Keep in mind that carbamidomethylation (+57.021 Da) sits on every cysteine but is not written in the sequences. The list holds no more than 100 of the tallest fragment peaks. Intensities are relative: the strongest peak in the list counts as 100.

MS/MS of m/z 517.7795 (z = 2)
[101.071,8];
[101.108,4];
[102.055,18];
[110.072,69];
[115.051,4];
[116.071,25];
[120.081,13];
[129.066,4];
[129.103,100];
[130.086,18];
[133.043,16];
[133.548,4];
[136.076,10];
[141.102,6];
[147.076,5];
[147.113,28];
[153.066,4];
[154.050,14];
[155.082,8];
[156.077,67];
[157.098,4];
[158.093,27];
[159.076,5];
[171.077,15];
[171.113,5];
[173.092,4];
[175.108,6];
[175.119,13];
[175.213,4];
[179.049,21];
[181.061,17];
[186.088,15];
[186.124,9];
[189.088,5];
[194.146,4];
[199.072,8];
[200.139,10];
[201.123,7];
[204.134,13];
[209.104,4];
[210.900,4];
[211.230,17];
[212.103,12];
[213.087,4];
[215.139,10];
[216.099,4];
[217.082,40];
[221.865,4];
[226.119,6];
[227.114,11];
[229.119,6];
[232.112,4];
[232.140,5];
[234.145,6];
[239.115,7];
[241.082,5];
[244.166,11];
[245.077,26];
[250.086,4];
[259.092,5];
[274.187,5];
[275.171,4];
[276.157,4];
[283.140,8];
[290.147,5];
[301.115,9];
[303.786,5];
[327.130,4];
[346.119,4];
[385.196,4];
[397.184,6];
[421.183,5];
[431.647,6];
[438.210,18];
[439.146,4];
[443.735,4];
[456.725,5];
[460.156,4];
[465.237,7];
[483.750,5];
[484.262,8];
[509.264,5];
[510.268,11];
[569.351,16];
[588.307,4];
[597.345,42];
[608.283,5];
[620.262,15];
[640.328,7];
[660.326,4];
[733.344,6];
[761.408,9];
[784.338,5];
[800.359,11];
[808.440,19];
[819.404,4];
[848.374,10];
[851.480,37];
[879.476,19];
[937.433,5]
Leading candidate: RNNVIPNAH
Match probability: 0.95
Molecular formula: C43H71N17O13; Error: +2.6 ppm; Backbone bonds with an ion: 5 of 8; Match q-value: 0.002; Source protein: 60S ribosomal protein L13 (LOC116297837, A0A6P8I3C7)
Peak identities: 110.072 [H immonium]; 156.077 [y1]; 209.104 [y2-H2O]; 227.114 [y2]; 283.140 [internal PNA]; 385.196 [b3]; 421.183 [y4-NH3]; 438.210 [y4]; 484.262 [b4]; 509.264 [p-NH3++]; 569.351 [a5]; 597.345 [b5]; 808.440 [b7]; 851.480 [a8]; 879.476 [b8]

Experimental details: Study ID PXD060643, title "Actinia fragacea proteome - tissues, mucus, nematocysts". The sample derives from Actinia fragacea. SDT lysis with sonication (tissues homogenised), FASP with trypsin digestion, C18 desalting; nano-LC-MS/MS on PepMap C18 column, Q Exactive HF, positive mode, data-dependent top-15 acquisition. Sample details: extract: SDT buffer protein extract, trypsin digest. The peptides result from digestion with trypsin. Fragmentation: HCD; instrument: Q Exactive HF.